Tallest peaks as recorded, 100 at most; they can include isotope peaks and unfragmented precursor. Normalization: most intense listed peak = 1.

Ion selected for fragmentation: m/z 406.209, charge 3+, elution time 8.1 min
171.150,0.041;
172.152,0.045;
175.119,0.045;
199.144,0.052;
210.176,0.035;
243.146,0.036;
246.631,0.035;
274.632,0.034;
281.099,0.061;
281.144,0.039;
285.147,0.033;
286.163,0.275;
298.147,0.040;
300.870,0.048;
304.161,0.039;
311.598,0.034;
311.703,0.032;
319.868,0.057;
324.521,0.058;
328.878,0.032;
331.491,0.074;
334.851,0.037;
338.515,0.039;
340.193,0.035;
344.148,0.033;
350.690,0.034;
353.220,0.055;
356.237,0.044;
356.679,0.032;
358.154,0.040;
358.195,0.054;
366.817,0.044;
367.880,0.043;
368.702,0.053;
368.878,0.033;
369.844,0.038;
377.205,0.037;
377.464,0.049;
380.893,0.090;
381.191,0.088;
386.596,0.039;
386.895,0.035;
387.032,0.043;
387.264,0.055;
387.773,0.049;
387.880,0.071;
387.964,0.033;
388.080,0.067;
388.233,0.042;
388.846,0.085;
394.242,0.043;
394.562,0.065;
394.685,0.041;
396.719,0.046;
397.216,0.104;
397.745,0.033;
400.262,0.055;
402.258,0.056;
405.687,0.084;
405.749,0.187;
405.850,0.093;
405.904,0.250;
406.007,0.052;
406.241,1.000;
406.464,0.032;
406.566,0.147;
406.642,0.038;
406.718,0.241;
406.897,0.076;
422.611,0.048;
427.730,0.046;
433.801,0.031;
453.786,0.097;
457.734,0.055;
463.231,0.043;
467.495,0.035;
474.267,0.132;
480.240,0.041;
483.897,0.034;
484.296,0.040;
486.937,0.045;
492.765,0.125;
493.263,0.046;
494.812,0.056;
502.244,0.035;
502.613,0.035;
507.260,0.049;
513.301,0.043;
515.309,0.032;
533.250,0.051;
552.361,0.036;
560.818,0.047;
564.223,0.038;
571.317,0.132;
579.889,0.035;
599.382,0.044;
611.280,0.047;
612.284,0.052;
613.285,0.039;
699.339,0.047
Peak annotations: 286.163 y(5)^2 | 474.267 y(4) | 571.317 y(5) | 175.119 y(1) | 304.161 y(2) | 502.244 b(3)
Rank 1: VK(gg)C(cam)SGPGLER [secure, 99%]
Calculated monoisotopic mass: 1215.6030 Da
Backbone bonds with an ion: 5 of 9
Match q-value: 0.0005
Organism: Homo sapiens
Order not fixed by the main ion series: V1-C3, S4-G5, G7-L8

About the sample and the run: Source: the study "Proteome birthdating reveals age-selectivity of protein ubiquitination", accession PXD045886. The sample analysed here came from Homo sapiens. The study develops proteome birthdating, which barcodes proteins by their time of synthesis with NeuCode isotopic lysine labels, to measure turnover and the age distribution of ubiquitinated proteins in human cells. These two runs are vehicle (DMSO) treated replicates. The sample: treatment: vehicle (DMSO). Proteolysis was carried out with trypsin. Fragmentation was carried out by HCD, with Orbitrap Fusion Lumos as the instrument.